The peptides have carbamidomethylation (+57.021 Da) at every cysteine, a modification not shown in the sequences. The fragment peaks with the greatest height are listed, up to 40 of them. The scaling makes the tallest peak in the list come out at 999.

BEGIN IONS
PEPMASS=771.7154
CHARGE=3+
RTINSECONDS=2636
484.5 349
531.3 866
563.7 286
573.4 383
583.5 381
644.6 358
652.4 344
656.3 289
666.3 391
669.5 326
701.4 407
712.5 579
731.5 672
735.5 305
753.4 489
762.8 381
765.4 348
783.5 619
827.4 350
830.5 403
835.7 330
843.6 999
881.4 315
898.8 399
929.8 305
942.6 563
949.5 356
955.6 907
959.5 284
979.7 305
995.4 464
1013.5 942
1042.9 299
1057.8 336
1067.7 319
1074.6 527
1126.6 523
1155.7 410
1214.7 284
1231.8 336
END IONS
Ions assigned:
ion	m/z
y5	531.3
y6	644.6
y7	731.5
y8	830.5
y9	959.5
y10	1074.6
y19^2	1042.9
b9	1013.5
b10	1126.6
b10^2	563.7
b15^2	835.7
b6-H2O	666.3
a6	656.3
Call: MPDPENVTEIIDEVSIPVMGK, 99%
Modified residues: none | Theoretical neutral mass: 2312.1280 Da | Mass error: -1.6 ppm | Matched intensity: 35% | Backbone bonds with an ion: 9 of 20 | Neutral mass: 2312.124 Da | Stretches of unproven order: M1-P2, D3-E9, P17-K21

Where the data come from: Experimental condition: run type: fraction series; organism: Candidatus Nanohaloarchaeum antarcticus with Halorubrum lacusprofundi (enrichment co-culture); material: cells (whole cell protein extract); extract: SDS-PAGE gel slice, in-gel trypsin digest; fraction: gel slice 52-95 kDa. Protein digestion was performed with trypsin. MS used: Orbitrap Fusion Lumos. The fragment scans are low resolution (about ±0.5 m/z).